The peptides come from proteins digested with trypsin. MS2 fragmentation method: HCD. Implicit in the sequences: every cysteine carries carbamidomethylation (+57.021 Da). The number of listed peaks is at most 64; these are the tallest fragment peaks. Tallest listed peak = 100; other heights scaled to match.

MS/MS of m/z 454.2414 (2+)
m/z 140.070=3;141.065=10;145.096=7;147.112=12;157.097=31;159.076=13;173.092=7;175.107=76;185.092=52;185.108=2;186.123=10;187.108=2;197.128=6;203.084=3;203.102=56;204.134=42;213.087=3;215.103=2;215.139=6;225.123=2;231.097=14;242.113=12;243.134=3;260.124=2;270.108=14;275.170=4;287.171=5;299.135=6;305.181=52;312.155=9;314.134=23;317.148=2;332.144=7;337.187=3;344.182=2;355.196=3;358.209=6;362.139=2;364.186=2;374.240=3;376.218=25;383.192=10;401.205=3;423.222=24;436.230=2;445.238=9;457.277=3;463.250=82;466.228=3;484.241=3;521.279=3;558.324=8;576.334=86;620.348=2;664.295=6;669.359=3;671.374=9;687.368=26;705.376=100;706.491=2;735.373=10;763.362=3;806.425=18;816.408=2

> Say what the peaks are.
int SA-H2O = 141.065 | int AT-CO = 145.096 | y1 = 147.112 | int SA = 159.076 | int AT = 173.092 | a2 = 175.107 | b2-H2O = 185.092 | y2-H2O = 186.123 | y2-NH3 = 187.108 | b2 = 203.102 | y2 = 204.134 | int TE-H2O = 213.087 | int EL-CO = 215.139 | int EL-H2O = 225.123 | int TE = 231.097 | int SAT-H2O = 242.113 | int EL = 243.134 | int SAT = 260.124 | y3-H2O = 287.171 | y3 = 305.181 | b3-H2O = 314.134 | b3 = 332.144 | y7-H2O++ = 344.182 | y4-H2O = 358.209 | y4 = 376.218 | int ELSA = 401.205 | y5 = 463.250 | y6-H2O = 558.324 | y6 = 576.334 | y7-H2O = 687.368 | y7 = 705.376 | y8 = 806.425

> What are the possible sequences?
1. TTELSATGK (almost certain)

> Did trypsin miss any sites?
There are none.

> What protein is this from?
Porin (B9G79_16185, A0A1Z3NC22, Bdellovibrio bacteriovorus), residues 185 to 193.

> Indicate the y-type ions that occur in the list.
y1, y2, y3, y4, y5, y6, y7 and y8.